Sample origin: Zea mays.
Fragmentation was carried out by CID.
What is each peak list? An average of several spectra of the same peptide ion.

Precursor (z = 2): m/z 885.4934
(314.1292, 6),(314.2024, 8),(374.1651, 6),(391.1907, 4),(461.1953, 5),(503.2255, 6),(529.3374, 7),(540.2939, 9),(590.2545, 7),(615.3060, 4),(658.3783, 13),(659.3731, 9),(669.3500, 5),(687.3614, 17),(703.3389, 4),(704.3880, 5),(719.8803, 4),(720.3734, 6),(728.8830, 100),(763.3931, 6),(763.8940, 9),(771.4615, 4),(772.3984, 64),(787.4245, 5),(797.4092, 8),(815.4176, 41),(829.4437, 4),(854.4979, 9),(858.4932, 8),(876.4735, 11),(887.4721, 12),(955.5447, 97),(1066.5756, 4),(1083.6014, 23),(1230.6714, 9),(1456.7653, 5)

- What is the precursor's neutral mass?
  1768.972 Da, which is the difference m/z − 1.00728 multiplied by 2.

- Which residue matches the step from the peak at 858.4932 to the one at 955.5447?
  The gap amounts to 97.0515; the matching residue is proline (P) at residue mass 97.0528.

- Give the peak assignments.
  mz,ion
529.3374,y4
658.3783,y5 +E
771.4615,y6 +I
858.4932,y7 +S
955.5447,y8 +P
1083.6014,y9 +Q
1230.6714,y10 +F
1456.7653,y12 +PE
728.8830,y12^2+
772.3984,y13^2+ +S
314.2024,b3 +LLS
540.2939,b5 +PE
687.3614,b6 +F
815.4176,b7 +Q
1066.5756,y9-17
719.8803,y12-18^2+
720.3734,y12-17^2+
763.3931,y13-18^2+
669.3500,b6-18
797.4092,b7-18
659.3731,a6
787.4245,a7
876.4735,prec-18^2+
314.1292,internal SPE
374.1651,internal PEF
461.1953,internal SPEF
763.8940,y13-18^2+ isotope

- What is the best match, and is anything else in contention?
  {"LLSPEFQPSIEQLIR": "firm"}

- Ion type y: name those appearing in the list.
  y4, y5, y6, y7, y8, y9, y10, y12 and y13.